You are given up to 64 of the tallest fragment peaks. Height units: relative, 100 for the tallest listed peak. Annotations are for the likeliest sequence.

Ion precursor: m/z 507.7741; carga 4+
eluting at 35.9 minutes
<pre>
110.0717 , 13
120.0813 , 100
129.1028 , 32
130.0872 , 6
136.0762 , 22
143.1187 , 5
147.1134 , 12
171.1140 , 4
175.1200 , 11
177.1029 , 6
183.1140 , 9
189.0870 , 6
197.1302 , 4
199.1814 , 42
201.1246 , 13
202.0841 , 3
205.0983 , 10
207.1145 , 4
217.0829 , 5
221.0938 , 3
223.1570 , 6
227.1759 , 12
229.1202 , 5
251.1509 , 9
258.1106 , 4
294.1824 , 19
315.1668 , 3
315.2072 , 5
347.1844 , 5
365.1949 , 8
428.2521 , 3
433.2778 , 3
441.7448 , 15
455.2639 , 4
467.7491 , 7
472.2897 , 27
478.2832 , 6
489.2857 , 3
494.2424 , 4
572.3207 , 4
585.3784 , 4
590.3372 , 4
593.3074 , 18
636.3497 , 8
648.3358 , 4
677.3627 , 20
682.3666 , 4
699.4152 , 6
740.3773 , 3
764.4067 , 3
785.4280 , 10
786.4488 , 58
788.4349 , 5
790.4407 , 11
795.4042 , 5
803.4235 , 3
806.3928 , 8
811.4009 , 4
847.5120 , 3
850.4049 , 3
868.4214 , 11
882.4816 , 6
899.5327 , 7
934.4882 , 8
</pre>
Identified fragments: Imm-H = 110.07; Imm-F = 120.08; y1-H2O = 129.10; y1-NH3 = 130.09; y1 = 147.11; a2 = 223.16; b2 = 251.15; y3-NH3 = 315.21; b3-H2O = 347.18; b3 = 365.19; y4 = 433.28; y8²⁺ = 467.75; b4 = 478.28; y10-NH3²⁺ = 572.32; b5 = 593.31; y11-NH3²⁺ = 636.35; b6 = 740.38; y7 = 806.39; y8 = 934.49
Peptide: HLNLDFQLIKDEETGKK [99%]
Mods: none
Molecular formula: C90H146N24O29
Precursor error: -0.7 ppm
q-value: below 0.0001
Neutral mass: 2027.067 Da
Order taken from the database: H1-L2, Q7-I9, D11-E13, T14-K16

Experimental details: Peptides were produced with trypsin as the protease. Peptides were fragmented with HCD.